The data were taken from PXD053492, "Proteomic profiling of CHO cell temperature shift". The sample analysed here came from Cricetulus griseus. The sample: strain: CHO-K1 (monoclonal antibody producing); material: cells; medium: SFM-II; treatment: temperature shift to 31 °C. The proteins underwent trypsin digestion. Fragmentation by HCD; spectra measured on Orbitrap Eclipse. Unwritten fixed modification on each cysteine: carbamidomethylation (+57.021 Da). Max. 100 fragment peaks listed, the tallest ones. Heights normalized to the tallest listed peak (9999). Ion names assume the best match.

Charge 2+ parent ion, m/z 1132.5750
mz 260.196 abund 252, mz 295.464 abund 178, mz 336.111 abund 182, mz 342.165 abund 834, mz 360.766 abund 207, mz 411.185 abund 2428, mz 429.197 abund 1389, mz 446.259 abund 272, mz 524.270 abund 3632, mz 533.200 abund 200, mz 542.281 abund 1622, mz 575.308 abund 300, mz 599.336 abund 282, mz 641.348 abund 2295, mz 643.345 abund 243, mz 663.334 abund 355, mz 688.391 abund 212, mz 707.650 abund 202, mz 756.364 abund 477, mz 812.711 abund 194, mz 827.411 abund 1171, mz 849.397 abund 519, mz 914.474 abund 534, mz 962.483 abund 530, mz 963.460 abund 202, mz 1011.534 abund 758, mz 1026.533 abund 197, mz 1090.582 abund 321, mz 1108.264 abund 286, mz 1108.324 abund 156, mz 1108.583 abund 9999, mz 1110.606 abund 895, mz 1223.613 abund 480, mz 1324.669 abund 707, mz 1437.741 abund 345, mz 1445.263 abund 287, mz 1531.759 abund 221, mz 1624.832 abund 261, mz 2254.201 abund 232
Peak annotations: y2 = 260.196 | y4 = 446.259 | y5 = 575.308 | y6 = 688.391 | y8 = 914.474 | y9 = 1011.534 | y10 = 1108.583 | y11 = 1223.613 | y12 = 1324.669 | y13 = 1437.741 | b3 = 342.165 | b4 = 429.197 | b5 = 542.281 | b6 = 641.348 | b8 = 827.411 | y10-H2O = 1090.582 | b4-H2O = 411.185 | b5-H2O = 524.270 | int(PPPEIE) = 663.334
Proposed peptides:
* [+42.0106]-ADLSLVDALTDPPPEIEGEIK (99%)
Mass error: -5.2 ppm
Intensity explained: 82%
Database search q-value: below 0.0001
Measured neutral mass: 2263.135 Da
Order not fixed by the main ion series: A1-L3, D7-A8, P14-E15, G18-E19, I20-K21